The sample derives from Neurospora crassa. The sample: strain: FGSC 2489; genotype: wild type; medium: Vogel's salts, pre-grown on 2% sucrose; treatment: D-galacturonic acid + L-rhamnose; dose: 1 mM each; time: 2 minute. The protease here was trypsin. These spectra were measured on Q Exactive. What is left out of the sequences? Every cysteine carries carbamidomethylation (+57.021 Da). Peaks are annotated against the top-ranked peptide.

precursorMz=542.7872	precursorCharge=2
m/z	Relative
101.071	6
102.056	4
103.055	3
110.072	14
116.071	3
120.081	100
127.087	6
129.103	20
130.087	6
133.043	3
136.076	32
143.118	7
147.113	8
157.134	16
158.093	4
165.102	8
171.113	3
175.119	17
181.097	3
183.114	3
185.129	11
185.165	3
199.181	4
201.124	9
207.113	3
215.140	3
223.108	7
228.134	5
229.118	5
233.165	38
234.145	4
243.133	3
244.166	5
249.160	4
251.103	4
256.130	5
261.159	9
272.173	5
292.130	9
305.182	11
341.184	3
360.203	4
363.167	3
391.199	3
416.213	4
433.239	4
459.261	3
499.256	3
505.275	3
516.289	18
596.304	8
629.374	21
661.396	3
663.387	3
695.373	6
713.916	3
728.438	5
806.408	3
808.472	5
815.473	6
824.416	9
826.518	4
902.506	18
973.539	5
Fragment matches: 147.113 = y1 +K, 234.145 = y2 +S, 305.182 = y3 +A, 433.239 = y4 +Q, 596.304 = y5 +Y, 695.373 = y6 +V, 824.416 = y7 +E, 261.159 = b2 +FL, 129.103 = y1-H2O, 130.087 = y1-NH3, 416.213 = y4-NH3, 806.408 = y7-H2O, 233.165 = a2, 201.124 = int EV-CO, 215.140 = int LE-CO, 229.118 = int EV, 243.133 = int LE, 292.130 = int YQ, 363.167 = int YQA, 391.199 = int VYQ, 101.071 = immonium Q, 102.056 = immonium E, 120.081 = immonium F, 136.076 = immonium Y
Proposed peptide: FLEVYQASK
ID confidence: confident, 99%
Modifications: none; Formula: C51H77N11O15; Monoisotopic mass: 1083.5601 Da; Precursor error: -0.2 ppm; Matched intensity: 55%; Bonds covered: 7 of 8; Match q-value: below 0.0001; Observed mass: 1083.560 Da; Order not shown by the fragments: F1-L2